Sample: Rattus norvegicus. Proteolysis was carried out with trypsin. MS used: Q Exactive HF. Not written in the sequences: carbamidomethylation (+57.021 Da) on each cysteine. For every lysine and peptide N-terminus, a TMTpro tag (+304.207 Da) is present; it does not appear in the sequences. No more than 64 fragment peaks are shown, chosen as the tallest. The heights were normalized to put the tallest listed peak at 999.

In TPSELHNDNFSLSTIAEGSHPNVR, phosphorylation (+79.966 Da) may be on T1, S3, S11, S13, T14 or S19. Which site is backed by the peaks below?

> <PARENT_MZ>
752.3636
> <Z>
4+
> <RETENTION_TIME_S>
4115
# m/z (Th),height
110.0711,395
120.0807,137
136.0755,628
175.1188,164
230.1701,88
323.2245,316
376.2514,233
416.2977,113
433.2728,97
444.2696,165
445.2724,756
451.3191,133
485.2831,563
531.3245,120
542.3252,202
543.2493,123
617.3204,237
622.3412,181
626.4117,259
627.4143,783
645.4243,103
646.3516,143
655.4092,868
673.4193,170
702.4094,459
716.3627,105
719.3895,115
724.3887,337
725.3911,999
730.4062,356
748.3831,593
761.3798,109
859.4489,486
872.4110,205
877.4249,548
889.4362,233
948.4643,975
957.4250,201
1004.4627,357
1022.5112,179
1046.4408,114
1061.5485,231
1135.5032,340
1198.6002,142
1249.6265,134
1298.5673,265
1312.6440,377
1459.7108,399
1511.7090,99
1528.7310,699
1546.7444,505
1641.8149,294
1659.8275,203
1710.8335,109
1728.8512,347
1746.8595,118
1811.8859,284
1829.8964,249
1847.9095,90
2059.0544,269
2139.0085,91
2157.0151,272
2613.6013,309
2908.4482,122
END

The site turns out to be S19: TPSELHNDNFSLSTIAEGS(ph)HPNVR. For y9 at 1046.4408 and b14 at 1847.9095, S19 gives a match and placement on T14 gives none. The observation of y9 at 1046.4408, b13 at 1746.8595 and b14 at 1847.9095 is consistent with S19 and inconsistent with S13. A fit to b11 at 1546.7444, b12 at 1659.8275 and b13 at 1746.8595 is obtained with S19 and not with S11.

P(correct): 99%
Ions assigned:
175.1188  y1
485.2831  y4
622.3412  y5
1046.4408  y9
719.3895  b4
1198.6002  b8
1312.6440  b9
1459.7108  b10
1546.7444  b11
1659.8275  b12
1746.8595  b13
1847.9095  b14
748.3831  y7-H3PO4
877.4249  y8-H3PO4
948.4643  y9-H3PO4
1061.5485  y10-H3PO4
1249.6265  y12-H3PO4
1528.7310  b11-H2O
1641.8149  b12-H2O
1728.8512  b13-H2O
1829.8964  b14-H2O
110.0711  imm(H)
120.0807  imm(F)